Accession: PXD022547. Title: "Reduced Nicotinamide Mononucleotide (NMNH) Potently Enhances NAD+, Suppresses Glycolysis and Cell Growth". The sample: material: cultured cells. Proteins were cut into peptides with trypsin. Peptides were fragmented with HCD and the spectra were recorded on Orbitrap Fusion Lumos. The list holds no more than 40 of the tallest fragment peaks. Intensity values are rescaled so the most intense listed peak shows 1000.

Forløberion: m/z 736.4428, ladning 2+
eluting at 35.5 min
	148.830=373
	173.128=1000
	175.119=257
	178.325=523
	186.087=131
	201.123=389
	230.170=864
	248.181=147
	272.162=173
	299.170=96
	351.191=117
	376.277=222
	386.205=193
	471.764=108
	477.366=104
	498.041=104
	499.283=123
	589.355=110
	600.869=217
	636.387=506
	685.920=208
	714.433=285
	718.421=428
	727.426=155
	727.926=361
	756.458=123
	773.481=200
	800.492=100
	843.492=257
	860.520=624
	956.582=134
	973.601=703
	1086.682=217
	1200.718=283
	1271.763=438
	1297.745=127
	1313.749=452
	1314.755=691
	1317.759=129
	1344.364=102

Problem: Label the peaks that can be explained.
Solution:
173.128  a2
175.119  y1
186.087  int(AN)
201.123  b2
230.170  tag ion
272.162  b3
299.170  int(ANL)
386.205  b4
499.283  b5
589.355  int(SGK(tmt)S)
600.869  b10(2+)
636.387  y10(2+)
685.920  y11(2+)
727.926  precursor-NH3(2+)
756.458  y5-NH3
773.481  y5
843.492  y6-NH3
860.520  y6
956.582  y7-NH3
973.601  y7
1086.682  y8
1200.718  b10
1271.763  y10

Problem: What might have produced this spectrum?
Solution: TVANLLSGK(tmt)SPR
Confidence: firm, 99%

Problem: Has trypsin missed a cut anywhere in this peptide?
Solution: The number of missed sites is 1: after K9.

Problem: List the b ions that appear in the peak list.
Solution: b2, b3, b4, b5 and b10.